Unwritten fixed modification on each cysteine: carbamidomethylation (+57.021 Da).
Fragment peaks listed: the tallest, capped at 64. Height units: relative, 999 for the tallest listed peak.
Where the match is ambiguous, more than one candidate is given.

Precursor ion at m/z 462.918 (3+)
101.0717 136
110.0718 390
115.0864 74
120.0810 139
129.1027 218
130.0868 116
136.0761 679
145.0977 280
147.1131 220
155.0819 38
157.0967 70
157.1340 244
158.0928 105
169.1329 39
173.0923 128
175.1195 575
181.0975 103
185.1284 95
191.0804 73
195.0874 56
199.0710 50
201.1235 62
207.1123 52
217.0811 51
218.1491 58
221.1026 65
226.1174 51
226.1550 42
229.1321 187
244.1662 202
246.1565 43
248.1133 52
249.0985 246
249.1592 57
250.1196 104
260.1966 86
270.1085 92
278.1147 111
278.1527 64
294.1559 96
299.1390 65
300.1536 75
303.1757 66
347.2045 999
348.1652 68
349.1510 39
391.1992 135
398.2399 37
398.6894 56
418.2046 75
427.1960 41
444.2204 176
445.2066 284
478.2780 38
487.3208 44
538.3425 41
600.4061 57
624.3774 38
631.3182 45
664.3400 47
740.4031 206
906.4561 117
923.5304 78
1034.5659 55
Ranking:
* TAYQDALNHIIK (prob. 0.90)
Theoretical neutral mass: 1385.7303 Da
Bond coverage: 5 of 11
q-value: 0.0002
Protein's organism: Streptomyces rimosus
Order taken from the database: T1-A2, Y3-Q4, D5-L7, N8-I10
Annotated peaks: 101.07 -> imm Q; 110.07 -> imm H; 129.10 -> y1-H2O; 130.09 -> y1-NH3; 136.08 -> imm Y; 145.10 -> a2; 147.11 -> y1; 155.08 -> b2-H2O; 173.09 -> b2; 260.20 -> y2; 300.15 -> internal DAL; 478.28 -> internal LNHI; 624.38 -> y5; 923.53 -> y8; 1034.57 -> y9-NH3

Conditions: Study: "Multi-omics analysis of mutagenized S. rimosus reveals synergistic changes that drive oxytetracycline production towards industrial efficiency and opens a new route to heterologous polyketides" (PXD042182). Taxon: Streptomyces rimosus subsp. rimosus. Sample details: material: cells. Proteolytic enzyme: trypsin. Spectrometer: Q Exactive HF. The software merged each recognised isotope cluster into one peak at charge 1.